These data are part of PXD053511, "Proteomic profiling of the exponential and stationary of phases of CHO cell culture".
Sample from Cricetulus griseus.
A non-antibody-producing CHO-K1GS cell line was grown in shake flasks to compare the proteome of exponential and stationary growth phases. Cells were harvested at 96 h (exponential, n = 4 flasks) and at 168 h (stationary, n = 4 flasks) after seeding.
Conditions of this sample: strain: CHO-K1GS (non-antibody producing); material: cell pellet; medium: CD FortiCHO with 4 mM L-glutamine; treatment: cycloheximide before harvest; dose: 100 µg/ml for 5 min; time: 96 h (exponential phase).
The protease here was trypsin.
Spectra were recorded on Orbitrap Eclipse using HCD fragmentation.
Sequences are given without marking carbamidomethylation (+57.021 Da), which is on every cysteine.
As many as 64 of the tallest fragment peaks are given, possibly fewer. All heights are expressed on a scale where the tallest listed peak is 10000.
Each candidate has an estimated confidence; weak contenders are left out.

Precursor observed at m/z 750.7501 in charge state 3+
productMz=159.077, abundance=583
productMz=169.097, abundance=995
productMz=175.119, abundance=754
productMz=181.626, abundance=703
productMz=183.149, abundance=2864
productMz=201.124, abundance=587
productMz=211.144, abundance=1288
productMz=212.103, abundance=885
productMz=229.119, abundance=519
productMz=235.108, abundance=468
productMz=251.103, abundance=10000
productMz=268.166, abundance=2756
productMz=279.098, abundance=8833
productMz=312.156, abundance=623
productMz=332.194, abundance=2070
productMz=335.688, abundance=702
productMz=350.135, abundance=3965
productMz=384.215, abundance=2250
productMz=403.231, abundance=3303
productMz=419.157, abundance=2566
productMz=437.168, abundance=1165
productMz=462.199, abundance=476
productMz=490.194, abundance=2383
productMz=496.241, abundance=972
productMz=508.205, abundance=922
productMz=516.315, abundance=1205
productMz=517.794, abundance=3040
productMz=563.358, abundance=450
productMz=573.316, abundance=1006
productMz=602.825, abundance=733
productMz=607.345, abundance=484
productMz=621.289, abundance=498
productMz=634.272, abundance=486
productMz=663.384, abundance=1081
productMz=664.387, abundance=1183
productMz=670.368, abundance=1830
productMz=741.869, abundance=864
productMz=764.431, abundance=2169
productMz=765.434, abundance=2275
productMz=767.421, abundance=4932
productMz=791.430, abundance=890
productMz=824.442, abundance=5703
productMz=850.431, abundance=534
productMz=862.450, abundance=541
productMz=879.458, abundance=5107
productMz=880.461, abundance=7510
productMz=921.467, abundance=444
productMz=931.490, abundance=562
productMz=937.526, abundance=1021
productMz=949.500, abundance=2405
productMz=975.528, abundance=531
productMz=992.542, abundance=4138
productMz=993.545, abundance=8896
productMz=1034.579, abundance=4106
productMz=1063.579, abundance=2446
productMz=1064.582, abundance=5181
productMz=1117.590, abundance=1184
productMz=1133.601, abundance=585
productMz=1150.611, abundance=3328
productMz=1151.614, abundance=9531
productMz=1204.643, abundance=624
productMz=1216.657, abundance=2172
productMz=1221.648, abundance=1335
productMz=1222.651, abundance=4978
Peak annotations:
159.08: b2
175.12: y1
268.17: int. VPA
312.16: int. PVD
335.69: y6²⁺
384.22: y7²⁺
496.24: int. PSPVD
517.79: y10²⁺
563.36: int. PVVPAV
573.32: y5
607.35: int. PVDPVV
670.37: y6
767.42: y7
824.44: y8
850.43: b9
931.49: b10-H2O
937.53: y9
949.50: b10
1034.58: y10
1117.59: b12
1216.66: b13
Sequence: ASPSPVDPVVPAVPIGPPPPGFR, 99%
Mass error: +3.4 ppm; Explained intensity: 26%; Cleavages seen: 11 of 22; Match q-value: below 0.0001; Observed mass: 2249.228 Da
Likely interfering peptide: DYASALDTFIAGQK/2 at m/z 750.37, with b2 279.10, y3 332.19, b3 350.14, y4 403.23, b4 437.17, b5 508.21, y5 516.32, b6 621.29, y6 663.38, y7 764.43, y8 879.46, y9 992.54, y10 1063.58, y11 1150.61, y12 1221.65